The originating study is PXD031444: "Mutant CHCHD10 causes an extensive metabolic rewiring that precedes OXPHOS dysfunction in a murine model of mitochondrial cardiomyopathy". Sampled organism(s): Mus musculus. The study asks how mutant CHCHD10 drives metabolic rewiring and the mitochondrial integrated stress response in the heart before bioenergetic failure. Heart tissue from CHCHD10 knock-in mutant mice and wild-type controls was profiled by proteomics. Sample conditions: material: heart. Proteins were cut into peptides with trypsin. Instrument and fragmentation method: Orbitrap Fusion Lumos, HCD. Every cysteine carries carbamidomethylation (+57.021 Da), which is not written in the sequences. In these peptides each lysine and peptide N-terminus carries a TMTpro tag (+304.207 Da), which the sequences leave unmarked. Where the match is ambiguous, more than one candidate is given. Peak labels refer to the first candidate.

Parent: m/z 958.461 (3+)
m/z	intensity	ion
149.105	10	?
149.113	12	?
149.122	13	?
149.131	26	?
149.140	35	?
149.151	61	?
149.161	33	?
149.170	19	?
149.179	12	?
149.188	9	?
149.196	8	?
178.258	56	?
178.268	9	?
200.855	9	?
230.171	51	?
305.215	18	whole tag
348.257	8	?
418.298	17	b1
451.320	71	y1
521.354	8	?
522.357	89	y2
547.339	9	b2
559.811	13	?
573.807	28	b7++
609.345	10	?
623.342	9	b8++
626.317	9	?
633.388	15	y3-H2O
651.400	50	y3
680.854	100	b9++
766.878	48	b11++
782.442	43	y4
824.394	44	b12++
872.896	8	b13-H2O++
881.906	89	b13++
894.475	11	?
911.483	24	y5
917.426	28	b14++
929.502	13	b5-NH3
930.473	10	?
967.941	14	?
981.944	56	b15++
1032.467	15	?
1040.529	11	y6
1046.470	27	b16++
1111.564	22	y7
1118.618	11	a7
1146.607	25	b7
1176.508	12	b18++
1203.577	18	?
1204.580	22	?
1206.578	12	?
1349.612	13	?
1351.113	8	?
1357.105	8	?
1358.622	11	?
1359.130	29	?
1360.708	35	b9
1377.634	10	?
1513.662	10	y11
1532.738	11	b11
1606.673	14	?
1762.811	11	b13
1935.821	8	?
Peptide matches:
1. LERENAEVDGDDDAEEMEAK - 0.99
Modified residues: only the fixed ones | Theoretical neutral mass: 2872.3530 Da | Intensity explained: 60% | Bonds covered: 14 of 19 | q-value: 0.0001 | Protein: Eukaryotic translation initiation factor 2 subunit 1 (Eif2s1, Q6ZWX6) | Location: 293-312 | Taxon: Mus musculus | Neutral mass: 2872.361 Da | Order not shown by the fragments: R3-E7, G10-D11